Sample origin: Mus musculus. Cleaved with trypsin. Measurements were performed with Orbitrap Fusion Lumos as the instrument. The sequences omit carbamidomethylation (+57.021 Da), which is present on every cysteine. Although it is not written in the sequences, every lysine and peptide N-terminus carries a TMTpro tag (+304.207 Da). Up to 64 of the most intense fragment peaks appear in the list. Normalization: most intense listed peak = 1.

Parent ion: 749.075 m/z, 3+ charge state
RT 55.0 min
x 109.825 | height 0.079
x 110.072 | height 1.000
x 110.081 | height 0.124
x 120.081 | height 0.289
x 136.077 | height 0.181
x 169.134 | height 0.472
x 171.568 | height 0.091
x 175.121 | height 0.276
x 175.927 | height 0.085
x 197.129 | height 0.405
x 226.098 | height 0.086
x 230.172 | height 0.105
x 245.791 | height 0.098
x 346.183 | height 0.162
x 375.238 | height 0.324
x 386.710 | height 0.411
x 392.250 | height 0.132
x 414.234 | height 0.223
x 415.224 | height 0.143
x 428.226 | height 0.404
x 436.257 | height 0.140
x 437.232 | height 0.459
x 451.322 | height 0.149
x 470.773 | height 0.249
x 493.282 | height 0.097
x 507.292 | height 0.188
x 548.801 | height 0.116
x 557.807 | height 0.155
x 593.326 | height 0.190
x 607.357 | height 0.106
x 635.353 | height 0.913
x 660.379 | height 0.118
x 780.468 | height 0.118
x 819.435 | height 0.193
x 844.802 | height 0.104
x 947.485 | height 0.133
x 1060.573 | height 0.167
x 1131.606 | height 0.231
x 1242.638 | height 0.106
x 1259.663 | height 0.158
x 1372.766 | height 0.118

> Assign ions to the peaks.
175.121 -> y1 +R, 375.238 -> y3 +SL, 819.435 -> y7, 947.485 -> y8 +Q, 1060.573 -> y9 +L, 1131.606 -> y10 +A, 1259.663 -> y11 +Q, 1372.766 -> y12 +I, 436.257 -> b1 +M, 507.292 -> b2 +A, 635.353 -> b3 +Q, 386.710 -> b4(2+) +H, 437.232 -> b5(2+) +T, 557.807 -> b7(2+) +IQ, 593.326 -> b8(2+) +A, 1242.638 -> y11-NH3, 428.226 -> b5-H2O(2+), 548.801 -> b7-H2O(2+), 607.357 -> a3, 414.234 -> internal-TIQA, 110.072 -> immonium H

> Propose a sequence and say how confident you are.
MAQHTIQALQSELDSLR
Probability correct: 0.99

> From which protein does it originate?
Protein CASP (Cux1, P70403), residues 525 to 541.

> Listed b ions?
b1, b2, b3, b4, b5, b7 and b8.